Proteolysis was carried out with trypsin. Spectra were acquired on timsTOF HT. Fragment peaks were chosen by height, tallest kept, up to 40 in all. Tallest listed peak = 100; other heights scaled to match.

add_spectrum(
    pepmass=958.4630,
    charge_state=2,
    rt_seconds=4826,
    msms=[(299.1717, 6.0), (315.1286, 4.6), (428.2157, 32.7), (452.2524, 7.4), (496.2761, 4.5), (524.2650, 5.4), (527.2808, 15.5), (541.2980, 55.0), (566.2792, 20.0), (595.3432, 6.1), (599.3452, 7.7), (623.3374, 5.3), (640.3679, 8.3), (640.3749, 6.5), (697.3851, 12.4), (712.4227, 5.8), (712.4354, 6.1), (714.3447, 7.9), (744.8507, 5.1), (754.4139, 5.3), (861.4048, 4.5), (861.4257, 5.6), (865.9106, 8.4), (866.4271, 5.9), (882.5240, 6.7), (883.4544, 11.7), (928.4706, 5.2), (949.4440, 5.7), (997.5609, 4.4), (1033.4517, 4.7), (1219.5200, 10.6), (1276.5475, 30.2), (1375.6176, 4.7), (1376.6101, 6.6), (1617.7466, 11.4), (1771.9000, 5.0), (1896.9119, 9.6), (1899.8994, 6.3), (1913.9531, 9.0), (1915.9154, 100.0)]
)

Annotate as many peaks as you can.
| m/z | ion |
|---|---|
| 452.2524 | y4 |
| 714.3447 | y6 +FN(deam) |
| 861.4048 | y7 +F |
| 1033.4517 | y9 +GD |
| 1219.5200 | y11 +GE |
| 1276.5475 | y12 +G |
| 1375.6176 | y13 +V |
| 744.8507 | y14²⁺ +I |
| 1617.7466 | y15 +E |
| 865.9106 | y16²⁺ +I |
| 299.1717 | b3 +ANI |
| 428.2157 | b4 +E |
| 541.2980 | b5 +I |
| 640.3679 | b6 +V |
| 697.3851 | b7 +G |
| 754.4139 | b8 +G |
| 883.4544 | b9 +E |
| 524.2650 | b5-NH3 |
| 623.3374 | b6-NH3 |
| 866.4271 | b9-NH3 |
| 949.4440 | precursor-H2O²⁺ |
| 1915.9154 | precursor |
| 1376.6101 | y13 13C |

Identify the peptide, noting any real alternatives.
ANIEIVGGEGDFFN(deam)SFAK
How sure: 0.95

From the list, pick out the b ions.
b3, b4, b5, b6, b7, b8 and b9.

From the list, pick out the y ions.
y4, y6, y7, y9, y11, y12, y13, y14, y15 and y16.